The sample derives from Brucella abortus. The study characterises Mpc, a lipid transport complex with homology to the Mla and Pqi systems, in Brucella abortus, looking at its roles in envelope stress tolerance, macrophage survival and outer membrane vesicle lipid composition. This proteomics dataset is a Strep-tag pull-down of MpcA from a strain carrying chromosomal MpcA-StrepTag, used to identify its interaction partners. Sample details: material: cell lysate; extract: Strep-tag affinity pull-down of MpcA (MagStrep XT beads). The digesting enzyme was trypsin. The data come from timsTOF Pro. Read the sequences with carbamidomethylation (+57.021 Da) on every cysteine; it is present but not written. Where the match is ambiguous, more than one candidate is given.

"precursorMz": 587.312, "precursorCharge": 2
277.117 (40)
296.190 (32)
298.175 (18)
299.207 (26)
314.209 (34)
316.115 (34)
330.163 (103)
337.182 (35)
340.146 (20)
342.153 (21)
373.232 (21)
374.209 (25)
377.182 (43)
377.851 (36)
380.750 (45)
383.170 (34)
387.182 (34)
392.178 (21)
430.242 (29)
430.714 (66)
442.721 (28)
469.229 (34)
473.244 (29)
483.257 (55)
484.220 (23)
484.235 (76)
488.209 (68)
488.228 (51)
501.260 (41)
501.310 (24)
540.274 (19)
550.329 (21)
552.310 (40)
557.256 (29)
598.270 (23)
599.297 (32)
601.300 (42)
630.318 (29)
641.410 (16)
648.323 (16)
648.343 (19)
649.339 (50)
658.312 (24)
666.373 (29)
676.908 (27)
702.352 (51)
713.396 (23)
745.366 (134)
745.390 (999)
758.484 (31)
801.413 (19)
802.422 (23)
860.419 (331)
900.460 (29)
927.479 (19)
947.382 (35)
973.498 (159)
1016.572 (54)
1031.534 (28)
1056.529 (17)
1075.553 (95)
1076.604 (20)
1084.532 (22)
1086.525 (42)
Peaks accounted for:
ion	m/z
y4	501.260
y5	648.343
y6	745.390
y7	860.419
y7²⁺	430.714
y8	973.498
b3	314.209
b7	801.413
y4-H2O	483.257
y4-NH3	484.235
y5-H2O	630.318
y9-H2O	1056.529
internal-LDPF	473.244
ID: VTLDPFQPEK
Confidence: high, 99%
Runners-up: none
Molecular formula: C54H84N12O17; Calculated mass: 1172.6077 Da; Matched intensity: 51%; Backbone bonds with an ion: 6 of 9; Source protein: Na(+)/H(+) antiporter NhaA (nhaA, Q2YMB3); Species: Brucella abortus; Neutral mass: 1172.609 Da; Order not shown by the fragments: V1-T2, P8-K10